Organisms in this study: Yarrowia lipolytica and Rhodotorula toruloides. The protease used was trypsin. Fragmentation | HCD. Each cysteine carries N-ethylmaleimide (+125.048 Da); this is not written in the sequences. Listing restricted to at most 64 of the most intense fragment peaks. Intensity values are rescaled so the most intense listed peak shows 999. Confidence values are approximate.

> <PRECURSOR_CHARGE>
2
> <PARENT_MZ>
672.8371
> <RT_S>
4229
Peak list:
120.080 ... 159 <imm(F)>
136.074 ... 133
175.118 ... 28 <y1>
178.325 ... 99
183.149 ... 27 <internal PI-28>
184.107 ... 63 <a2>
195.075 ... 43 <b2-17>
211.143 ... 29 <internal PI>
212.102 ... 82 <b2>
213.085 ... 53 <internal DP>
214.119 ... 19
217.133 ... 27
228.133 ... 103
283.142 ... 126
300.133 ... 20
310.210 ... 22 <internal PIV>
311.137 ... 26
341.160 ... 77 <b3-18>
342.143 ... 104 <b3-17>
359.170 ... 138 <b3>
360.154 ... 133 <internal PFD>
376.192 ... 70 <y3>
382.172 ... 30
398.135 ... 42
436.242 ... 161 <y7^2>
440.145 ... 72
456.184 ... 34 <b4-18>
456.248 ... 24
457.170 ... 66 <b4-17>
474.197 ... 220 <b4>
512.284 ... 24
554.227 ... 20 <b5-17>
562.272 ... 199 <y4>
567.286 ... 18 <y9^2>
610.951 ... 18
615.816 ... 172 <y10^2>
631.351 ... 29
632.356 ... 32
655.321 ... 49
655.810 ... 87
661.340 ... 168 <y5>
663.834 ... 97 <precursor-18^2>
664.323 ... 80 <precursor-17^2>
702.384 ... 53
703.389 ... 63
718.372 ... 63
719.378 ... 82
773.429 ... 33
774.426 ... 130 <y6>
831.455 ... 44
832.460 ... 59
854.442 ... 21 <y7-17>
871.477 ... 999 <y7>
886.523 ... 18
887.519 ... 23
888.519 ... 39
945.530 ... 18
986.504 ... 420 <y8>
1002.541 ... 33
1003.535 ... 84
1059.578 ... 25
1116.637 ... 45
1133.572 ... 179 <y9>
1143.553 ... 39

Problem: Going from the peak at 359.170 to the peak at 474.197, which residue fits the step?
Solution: They sit 115.027 apart, and that matches aspartate (D) (residue mass 115.027).

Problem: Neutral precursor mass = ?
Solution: 1343.660 Da, the result of (m/z minus 1.00728) times 2.

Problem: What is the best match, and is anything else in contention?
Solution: NPFDPIVWSNR, very high, 99%
Likely also present: LNLDLAAATNGLR/2 at m/z 671.38, with b2 = 228.13, b4 = 456.25, y6 = 631.35, y7 = 702.38, y8 = 773.43